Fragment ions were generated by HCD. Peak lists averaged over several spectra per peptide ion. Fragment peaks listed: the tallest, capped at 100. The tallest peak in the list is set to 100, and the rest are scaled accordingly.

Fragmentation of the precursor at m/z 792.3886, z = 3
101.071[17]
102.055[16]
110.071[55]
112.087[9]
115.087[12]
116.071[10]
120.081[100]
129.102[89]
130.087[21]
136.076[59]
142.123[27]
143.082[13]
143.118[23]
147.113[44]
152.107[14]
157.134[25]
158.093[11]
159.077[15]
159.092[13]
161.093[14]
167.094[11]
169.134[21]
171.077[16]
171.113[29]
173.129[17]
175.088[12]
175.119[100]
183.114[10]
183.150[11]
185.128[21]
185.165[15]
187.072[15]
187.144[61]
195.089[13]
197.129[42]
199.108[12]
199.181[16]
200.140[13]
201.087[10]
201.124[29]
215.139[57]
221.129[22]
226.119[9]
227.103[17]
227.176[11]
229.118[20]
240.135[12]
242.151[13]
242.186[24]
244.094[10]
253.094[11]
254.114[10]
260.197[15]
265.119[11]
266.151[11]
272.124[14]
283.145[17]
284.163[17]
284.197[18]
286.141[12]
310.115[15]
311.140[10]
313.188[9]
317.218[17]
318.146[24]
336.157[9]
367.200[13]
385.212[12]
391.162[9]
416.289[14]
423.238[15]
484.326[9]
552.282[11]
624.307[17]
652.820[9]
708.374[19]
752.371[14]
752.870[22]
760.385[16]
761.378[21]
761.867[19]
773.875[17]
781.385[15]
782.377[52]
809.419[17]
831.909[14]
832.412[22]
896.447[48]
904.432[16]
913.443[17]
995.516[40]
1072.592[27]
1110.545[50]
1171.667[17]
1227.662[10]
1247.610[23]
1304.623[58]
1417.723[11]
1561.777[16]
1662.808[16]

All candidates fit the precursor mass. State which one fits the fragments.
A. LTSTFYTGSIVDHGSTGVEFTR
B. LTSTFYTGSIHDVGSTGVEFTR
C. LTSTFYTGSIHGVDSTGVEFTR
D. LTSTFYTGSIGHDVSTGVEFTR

D, which is LTSTFYTGSIGHDVSTGVEFTR. The b and y ions that match come to 16 for A, 16 for B, 17 for C and 20 for D.

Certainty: high
Peaks accounted for: immonium E at 102.055 | immonium H at 110.071 | immonium R-NH3 at 112.087 | immonium F at 120.081 | immonium Y at 136.076 | internal IG-CO at 143.118 | y(1)-NH3 at 158.093 | internal TG at 159.077 | internal GH-CO at 167.094 | internal IG at 171.113 | internal SI-CO at 173.129 | y(1) at 175.119 | internal SI-H2O at 183.114 | a(2) at 187.144 | internal GH at 195.089 | b(2)-H2O at 197.129 | internal SI at 201.124 | b(2) at 215.139 | internal VE at 229.118 | internal HD at 253.094 | internal YT at 265.119 | internal FY-CO at 283.145 | b(3)-H2O at 284.163 | internal GVE at 286.141 | internal GHD at 310.115 | internal FY at 311.140 | internal STF-H2O at 318.146 | internal STF at 336.157 | b(4)-H2O at 385.212 | y(3) at 423.238 | y(4) at 552.282 | y(11)²⁺ at 624.307 | y(12)²⁺ at 652.820 | y(6) at 708.374 | y(14)²⁺ at 752.870 | y(15)²⁺ at 781.385 | y(7) at 809.419 | y(16)²⁺ at 831.909 | y(16)²⁺ 13C at 832.412 | y(8) at 896.447 | y(17)-H2O²⁺ at 904.432 | y(17)²⁺ at 913.443 | y(9) at 995.516 | y(10) at 1110.545 | y(11) at 1247.610 | y(12) at 1304.623 | y(13) at 1417.723 | y(15) at 1561.777 | y(16) at 1662.808